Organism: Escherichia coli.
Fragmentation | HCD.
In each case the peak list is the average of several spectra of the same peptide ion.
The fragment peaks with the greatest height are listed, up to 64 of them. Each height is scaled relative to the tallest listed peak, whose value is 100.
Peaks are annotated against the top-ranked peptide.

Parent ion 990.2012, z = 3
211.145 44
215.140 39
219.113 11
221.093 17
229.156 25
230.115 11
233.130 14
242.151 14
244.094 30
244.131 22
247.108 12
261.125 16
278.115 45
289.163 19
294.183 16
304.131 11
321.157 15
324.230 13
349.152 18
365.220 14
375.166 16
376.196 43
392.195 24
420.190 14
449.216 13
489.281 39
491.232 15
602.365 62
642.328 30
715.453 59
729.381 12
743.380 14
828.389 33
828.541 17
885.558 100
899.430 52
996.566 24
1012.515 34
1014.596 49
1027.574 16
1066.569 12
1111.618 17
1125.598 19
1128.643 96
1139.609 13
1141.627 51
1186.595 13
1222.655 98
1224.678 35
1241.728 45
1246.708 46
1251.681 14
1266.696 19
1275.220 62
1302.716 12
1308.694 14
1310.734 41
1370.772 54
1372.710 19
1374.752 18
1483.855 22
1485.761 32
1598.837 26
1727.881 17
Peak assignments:
ion	m/z
y3 +GGR	289.163
y4 +S	376.196
y5 +L	489.281
y6 +L	602.365
y7 +I	715.453
y8 +L	828.541
y9 +G	885.558
y10 +E	1014.596
y11 +N	1128.643
y12 +L	1241.728
y13 +E	1370.772
y14 +I	1483.855
y18++	1027.574
y20++ +ID	1141.627
y22++ +PI	1246.708
y23++ +G	1275.220
y24++ +A	1310.734
y26++ +GA	1374.752
b2 +GY	221.093
b3 +G	278.115
b4 +A	349.152
b5 +A	420.190
b12	1186.595
b14 +WL	1485.761
b14++	743.380
b15 +I	1598.837
b16 +E	1727.881
y11-NH3	1111.618
y23-NH3++	1266.696
a4	321.157
a5	392.195
int(PI)	211.145
int(NE)	244.094
int(PII)	324.230
Top candidate: GYGAAGPIIDRDWLIELNEGLILLSGGR, 0.99
Chemical formula: C134H214N36O40
Monoisotopic mass: 2967.5818 Da
Share of listed intensity explained: 64%
Bonds covered: 20 of 27
Source protein: DNA polymerase III subunit alpha (dnaE, P10443)
Species: Escherichia coli